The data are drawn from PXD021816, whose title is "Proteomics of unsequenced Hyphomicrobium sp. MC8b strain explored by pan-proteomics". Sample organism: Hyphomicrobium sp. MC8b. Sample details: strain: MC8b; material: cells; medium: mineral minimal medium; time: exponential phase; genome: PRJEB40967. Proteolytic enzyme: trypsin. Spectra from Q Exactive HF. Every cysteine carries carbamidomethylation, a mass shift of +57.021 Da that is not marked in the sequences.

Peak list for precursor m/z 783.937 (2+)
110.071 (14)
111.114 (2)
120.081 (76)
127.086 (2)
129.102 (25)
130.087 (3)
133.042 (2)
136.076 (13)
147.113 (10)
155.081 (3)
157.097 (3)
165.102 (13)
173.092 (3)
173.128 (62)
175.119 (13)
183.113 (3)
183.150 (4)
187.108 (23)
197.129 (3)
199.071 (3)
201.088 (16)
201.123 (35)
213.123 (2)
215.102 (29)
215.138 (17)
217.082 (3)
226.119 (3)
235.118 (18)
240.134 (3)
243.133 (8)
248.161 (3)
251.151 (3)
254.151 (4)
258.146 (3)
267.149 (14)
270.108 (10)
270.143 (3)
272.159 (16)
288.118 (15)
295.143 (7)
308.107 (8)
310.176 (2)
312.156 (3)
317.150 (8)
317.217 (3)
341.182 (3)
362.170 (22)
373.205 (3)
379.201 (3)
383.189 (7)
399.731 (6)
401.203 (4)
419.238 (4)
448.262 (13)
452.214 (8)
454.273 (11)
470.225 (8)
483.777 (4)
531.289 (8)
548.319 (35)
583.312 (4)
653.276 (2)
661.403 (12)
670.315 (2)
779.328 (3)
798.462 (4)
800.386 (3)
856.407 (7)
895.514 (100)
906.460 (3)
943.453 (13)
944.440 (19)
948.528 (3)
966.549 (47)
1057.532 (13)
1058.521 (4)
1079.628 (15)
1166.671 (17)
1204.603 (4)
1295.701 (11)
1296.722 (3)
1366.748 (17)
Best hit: SIAESIAPHLPYLR 99%
Modified residues: none; Elemental formula: C72H115N19O20; Matched intensity: 57%; Backbone bonds with an ion: 10 of 13; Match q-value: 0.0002; Observed mass: 1565.859 Da
Ions assigned:
  110.071 imm(H)
  136.076 imm(Y)
  173.092 internal AE-CO
  173.128 a2
  175.119 y1
  183.113 b2-H2O
  199.071 internal ES-H2O
  201.088 internal AE
  201.123 b2
  217.082 internal ES
  235.118 internal PH
  251.151 internal HL
  254.151 b3-H2O
  270.108 internal AES-H2O
  272.159 b3
  288.118 internal AES
  373.205 a4
  383.189 b4-H2O
  401.203 b4
  419.238 internal IAPH
  448.262 y7++
  470.225 b5-H2O
  483.777 y8++
  531.289 y4-NH3
  548.319 y4
  583.312 b6-H2O
  661.403 y5
  798.462 y6
  895.514 y7
  906.460 b9
  966.549 y8
  1079.628 y9
  1166.671 y10
  1295.701 y11
  1366.748 y12